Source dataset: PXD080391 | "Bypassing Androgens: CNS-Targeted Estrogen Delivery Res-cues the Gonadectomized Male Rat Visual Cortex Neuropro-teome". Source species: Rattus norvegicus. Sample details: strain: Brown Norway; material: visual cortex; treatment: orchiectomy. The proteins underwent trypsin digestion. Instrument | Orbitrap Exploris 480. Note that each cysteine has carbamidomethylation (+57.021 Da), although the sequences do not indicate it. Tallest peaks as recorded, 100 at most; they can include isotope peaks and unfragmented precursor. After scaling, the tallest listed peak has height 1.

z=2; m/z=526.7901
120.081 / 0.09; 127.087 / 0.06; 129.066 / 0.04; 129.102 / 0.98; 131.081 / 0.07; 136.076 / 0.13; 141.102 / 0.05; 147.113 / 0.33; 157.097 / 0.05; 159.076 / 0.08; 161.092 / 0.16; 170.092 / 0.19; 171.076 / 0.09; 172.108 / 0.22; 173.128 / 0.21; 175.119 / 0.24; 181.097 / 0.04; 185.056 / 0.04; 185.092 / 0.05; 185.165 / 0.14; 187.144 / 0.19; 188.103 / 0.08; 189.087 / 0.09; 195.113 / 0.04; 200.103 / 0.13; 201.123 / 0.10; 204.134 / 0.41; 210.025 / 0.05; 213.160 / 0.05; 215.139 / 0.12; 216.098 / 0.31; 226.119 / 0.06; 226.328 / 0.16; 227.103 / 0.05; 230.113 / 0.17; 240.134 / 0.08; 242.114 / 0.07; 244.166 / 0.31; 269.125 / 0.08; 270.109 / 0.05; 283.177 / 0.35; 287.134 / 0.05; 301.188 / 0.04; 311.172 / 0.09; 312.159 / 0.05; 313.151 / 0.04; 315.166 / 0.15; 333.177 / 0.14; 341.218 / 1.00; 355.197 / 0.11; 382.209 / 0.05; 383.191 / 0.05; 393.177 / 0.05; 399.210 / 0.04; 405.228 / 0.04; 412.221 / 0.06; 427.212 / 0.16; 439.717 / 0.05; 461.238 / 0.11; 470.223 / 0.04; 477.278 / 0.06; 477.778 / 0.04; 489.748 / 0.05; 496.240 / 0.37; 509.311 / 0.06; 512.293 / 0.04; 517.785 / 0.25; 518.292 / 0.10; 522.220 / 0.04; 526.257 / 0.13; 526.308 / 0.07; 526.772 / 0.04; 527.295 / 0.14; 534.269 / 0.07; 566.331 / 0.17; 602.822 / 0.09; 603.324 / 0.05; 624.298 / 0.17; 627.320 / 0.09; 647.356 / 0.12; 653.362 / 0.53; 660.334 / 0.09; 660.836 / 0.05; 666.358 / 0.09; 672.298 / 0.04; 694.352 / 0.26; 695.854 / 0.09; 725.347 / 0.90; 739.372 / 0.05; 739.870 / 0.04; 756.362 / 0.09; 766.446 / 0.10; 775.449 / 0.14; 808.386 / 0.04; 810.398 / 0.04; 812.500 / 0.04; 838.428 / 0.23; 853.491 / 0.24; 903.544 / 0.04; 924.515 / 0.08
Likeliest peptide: QASISGPAPPK
Chance of being right: 0.99
Mods: none
Formula: C46H77N13O15
Error: -0.5 ppm
Matched intensity: 38%
Bonds covered: 9 of 10
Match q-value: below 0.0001
Peak assignments: 129.10 = y1-H2O, 147.11 = y1, 172.11 = a2, 200.10 = b2, 226.12 = GPA internal, 242.11 = SGP internal, 244.17 = y2, 269.13 = b3-H2O, 270.11 = b3-NH3, 287.13 = b3, 313.15 = SGPA internal, 341.22 = y3, 355.20 = ISGP internal, 382.21 = b4-H2O, 383.19 = b4-NH3, 470.22 = b5-NH3, 509.31 = y5, 517.79 = p-H2O^2+, 518.29 = p-H2O^2+ isotope, 566.33 = y6, 624.30 = b7-NH3, 653.36 = y7, 694.35 = b8-H2O, 766.45 = y8, 924.52 = y10